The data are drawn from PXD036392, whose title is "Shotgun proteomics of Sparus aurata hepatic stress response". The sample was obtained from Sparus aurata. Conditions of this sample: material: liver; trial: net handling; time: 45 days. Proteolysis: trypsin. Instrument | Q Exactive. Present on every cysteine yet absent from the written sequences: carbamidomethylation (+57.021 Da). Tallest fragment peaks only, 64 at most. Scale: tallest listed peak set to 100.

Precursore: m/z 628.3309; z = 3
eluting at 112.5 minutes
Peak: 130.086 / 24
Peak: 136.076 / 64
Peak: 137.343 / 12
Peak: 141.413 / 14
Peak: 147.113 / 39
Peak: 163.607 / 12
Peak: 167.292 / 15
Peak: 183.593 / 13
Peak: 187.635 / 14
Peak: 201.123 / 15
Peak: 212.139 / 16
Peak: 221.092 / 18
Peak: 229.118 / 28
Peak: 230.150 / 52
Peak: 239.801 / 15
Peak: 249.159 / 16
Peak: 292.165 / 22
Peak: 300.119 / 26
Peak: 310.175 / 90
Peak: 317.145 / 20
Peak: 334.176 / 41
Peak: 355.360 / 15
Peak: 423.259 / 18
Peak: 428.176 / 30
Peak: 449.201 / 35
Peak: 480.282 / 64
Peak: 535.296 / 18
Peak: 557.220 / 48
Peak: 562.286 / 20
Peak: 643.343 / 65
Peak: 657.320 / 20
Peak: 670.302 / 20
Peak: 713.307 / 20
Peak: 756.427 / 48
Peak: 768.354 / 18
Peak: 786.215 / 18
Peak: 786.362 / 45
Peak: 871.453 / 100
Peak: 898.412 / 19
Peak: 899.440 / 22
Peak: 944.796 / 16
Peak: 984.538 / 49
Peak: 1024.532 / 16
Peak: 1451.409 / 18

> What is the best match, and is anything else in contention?
TKPSDQELLDLYGLYK
How sure: very high

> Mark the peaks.
130.09  y1-NH3+
136.08  imm. Y
147.11  y1+
201.12  LD-CO internal
212.14  b2-H2O+
221.09  YG internal
229.12  LD internal
230.15  b2+
292.17  y2-H2O+
300.12  PSD internal
310.18  y2+
334.18  LYG internal
423.26  y3+
428.18  PSDQ internal
449.20  DLYG internal
480.28  y4+
557.22  PSDQE internal
643.34  y5+
657.32  b6+
670.30  PSDQEL internal
756.43  y6+
768.35  b7-H2O+
786.36  b7+
871.45  y7+
899.44  b8+
984.54  y8+

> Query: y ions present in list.
y1, y2, y3, y4, y5, y6, y7 and y8.

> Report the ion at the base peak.
The peak at m/z 871.453 comes from y7+, that is, the last 7 residues (DLYGLYK), charge 1+.